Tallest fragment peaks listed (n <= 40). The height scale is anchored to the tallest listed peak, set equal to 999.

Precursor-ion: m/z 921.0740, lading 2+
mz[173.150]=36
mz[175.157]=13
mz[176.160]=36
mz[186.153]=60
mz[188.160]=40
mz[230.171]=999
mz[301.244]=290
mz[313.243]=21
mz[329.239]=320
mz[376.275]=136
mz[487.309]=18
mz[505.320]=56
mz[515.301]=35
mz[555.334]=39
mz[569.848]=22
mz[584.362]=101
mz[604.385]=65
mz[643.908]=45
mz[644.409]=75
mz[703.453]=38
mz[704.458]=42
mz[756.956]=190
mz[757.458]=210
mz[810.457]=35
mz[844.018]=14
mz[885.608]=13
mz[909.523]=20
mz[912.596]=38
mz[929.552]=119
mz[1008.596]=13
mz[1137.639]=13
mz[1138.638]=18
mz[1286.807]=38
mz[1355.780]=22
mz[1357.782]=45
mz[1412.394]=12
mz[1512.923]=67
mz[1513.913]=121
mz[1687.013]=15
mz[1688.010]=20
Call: (+229.16)-VPEK(+229.16)PEVVEK(+229.16)
Probability: 0.99
Could also be: none
Modified residues: a TMT 6/10/11-plex tag on the N-terminus, a TMT 6/10/11-plex tag on K4 and a TMT 6/10/11-plex tag on K10; Chemical formula: C76[13C]12H148N15[15N]3O23; Calculated monoisotopic mass: 1840.1278 Da; Mass error: +3.0 ppm; Protein: Titin (Ttn, A2ASS6); Taxon: Mus musculus; Observed mass: 1840.133 Da
Assigned peaks: 230.17 whole tag, 329.24 b1, 301.24 a1, 757.46 y9(2+) isotope, 756.96 y9(2+), 376.28 y1, 929.55 y6, 584.36 int PEK(+229.16), 604.39 y3, 505.32 y2, 643.91 y7(2+), 555.33 b3, 703.45 y4, 1286.81 y7, 912.60 b4, 810.46 int PEK(+229.16)PE, 569.85 b6(2+), 909.52 int PEK(+229.16)PEV, 487.31 y2-18

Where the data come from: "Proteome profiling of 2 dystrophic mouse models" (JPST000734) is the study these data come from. The material is from Mus musculus. Recorded for this sample: strain: C57BL/6 background; material: tibialis anterior muscle; health: mixed: healthy and Duchenne muscular dystrophy models; time: 80 weeks of age; multiplexed genotypes: wild type, mdx, mdx52 (3 mice each); fraction: IEF fraction 72. Enzyme: trypsin. Fragmentation by HCD; spectra measured on Q Exactive.